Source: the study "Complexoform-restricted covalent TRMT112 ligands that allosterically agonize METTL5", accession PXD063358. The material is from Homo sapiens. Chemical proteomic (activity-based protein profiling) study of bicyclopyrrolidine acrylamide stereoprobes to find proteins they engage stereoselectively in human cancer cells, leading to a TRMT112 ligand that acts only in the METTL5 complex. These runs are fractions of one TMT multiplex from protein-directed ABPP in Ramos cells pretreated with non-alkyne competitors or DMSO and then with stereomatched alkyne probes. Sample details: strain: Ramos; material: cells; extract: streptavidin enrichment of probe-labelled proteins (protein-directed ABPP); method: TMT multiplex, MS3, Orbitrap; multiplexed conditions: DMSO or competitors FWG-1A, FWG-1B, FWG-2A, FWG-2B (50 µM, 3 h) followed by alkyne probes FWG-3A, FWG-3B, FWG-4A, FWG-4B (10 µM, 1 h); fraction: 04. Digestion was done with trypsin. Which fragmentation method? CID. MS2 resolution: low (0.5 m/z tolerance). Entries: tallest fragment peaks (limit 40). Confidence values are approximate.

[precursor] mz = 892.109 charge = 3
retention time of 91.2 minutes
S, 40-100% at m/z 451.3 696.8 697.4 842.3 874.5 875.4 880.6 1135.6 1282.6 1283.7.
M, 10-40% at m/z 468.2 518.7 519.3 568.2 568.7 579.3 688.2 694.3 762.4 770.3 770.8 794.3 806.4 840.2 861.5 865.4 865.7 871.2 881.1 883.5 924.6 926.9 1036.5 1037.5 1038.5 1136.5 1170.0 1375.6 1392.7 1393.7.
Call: [TMTpro]-DC[Carbamidomethyl]VDIEVFPAGENTEDQK[TMTpro]
Match confidence: confident
PTMs: a TMTpro tag on the N-terminus, carbamidomethylation on C2 and a TMTpro tag on K18
Molecular formula: C102[13C]14H182N24[15N]4O41S
Monoisotopic mass: 2673.3089 Da
Bonds covered: 10 of 17
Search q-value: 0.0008
Taxon: Homo sapiens
Precursor neutral mass: 2673.305 Da
Ion assignments: 451.3 = y1 | 579.3 = y2 | 694.3 = y3 | 924.6 = y5 | 1038.5 = y6 | 1392.7 = y10 | 696.8 = y10++ | 770.8 = y11++ | 794.3 = b4 | 1036.5 = b6 | 518.7 = b6++ | 1135.6 = b7 | 1282.6 = b8 | 926.9 = b14++ | 806.4 = y4-NH3 | 1037.5 = b6 isotope | 1136.5 = b7 isotope | 1283.7 = b8 isotope | 1393.7 = y10 isotope